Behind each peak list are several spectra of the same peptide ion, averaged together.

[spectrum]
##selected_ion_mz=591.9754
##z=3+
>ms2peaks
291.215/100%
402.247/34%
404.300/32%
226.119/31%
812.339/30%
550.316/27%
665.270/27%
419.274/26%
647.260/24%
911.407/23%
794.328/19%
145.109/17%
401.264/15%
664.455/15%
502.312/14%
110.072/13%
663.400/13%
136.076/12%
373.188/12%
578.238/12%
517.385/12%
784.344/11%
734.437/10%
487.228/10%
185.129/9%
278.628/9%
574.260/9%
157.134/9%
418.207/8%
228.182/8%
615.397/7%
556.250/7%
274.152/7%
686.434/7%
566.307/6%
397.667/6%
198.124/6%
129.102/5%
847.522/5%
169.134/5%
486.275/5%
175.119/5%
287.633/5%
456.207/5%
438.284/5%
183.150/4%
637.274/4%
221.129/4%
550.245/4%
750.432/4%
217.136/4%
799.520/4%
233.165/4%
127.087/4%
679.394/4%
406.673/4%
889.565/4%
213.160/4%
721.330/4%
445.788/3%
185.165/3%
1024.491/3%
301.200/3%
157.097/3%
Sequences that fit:
* (itraq4)-ESGC(cam)SFVLALM(ox)QK(itraq4) | very high
PTMs: an iTRAQ 4-plex tag on the N-terminus, carbamidomethylation on C4, oxidation on M11 and an iTRAQ 4-plex tag on K13 | Elemental formula: C71[13C]6H128N18[15N]2O23S2 | Cleavages seen: 11 of 12 | Residues whose order the peaks leave open: S2-G3
Assigned peaks:
* 291.215 = y(1)
* 419.274 = y(2)
* 566.307 = y(3)
* 679.394 = y(4)
* 750.432 = y(5)
* 274.152 = b(1)
* 418.207 = b(3)
* 578.238 = b(4)
* 665.270 = b(5)
* 812.339 = b(6)
* 911.407 = b(7)
* 1024.491 = b(8)
* 401.264 = y(2)-18
* 402.247 = y(2)-17
* 502.312 = y(3)-64
* 615.397 = y(4)-64
* 686.434 = y(5)-64
* 799.520 = y(6)-64
* 647.260 = b(5)-18
* 794.328 = b(6)-18
* 550.245 = a(4)
* 637.274 = a(5)
* 784.344 = a(6)
* 157.134 = internal LA-28
* 185.129 = internal LA
* 185.165 = internal VL-28
* 213.160 = internal VL
* 145.109 = cleaved tag

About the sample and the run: Sampled organism(s): Plasmodium falciparum. Fragmentation = HCD.